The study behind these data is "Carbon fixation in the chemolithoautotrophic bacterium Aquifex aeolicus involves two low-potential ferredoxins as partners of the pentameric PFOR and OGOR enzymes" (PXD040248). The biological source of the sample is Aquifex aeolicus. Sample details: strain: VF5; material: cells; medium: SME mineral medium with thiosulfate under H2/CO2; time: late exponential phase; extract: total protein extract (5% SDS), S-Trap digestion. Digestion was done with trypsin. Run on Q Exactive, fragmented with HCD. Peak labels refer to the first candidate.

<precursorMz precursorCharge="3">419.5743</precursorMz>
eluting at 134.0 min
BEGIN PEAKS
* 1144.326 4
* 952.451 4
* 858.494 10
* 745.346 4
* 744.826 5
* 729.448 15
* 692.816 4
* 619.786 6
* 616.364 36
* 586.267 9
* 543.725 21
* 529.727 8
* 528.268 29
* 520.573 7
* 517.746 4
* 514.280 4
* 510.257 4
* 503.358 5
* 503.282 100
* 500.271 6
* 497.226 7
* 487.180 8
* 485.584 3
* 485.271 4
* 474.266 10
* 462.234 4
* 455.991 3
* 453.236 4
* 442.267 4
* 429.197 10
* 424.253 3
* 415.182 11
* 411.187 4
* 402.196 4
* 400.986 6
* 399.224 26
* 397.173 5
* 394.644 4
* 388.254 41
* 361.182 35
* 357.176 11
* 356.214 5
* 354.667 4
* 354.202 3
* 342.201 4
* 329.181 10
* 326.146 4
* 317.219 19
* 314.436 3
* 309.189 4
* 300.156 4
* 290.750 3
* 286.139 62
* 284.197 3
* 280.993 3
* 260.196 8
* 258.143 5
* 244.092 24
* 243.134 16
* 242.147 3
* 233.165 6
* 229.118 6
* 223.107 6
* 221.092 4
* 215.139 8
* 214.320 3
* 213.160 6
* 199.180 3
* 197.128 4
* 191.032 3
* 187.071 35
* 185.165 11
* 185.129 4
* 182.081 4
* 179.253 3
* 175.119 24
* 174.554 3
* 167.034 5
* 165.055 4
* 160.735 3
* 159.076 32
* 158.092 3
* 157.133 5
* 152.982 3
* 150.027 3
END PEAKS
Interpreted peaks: a2 at 159.08, int VI-CO at 185.17, b2 at 187.07, int VI at 213.16, int IE-CO at 215.14, int ID at 229.12, int IE at 243.13, int DAG at 244.09, a3 at 258.14, y2 at 260.20, int AVI at 284.20, b3 at 286.14, int IDA at 300.16, y3 at 317.22, int VIE at 342.20, int IDAG at 357.18, y4 at 388.25, b4 at 399.22, y5-H2O at 485.27, a5 at 500.27, y5 at 503.28, b5-H2O at 510.26, b5 at 528.27, y6 at 616.36, y7 at 729.45, y8 at 858.49
Top candidate: DAVIELIDAGIK (99%)
Modifications: none | Formula: C56H97N13O19 | Calculated monoisotopic mass: 1255.7024 Da | Error: -1.0 ppm | Share of listed intensity explained: 60% | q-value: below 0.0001 | Organism: Aquifex aeolicus | Measured neutral mass: 1255.701 Da | Residues whose order the peaks leave open: D1-A2, I11-K12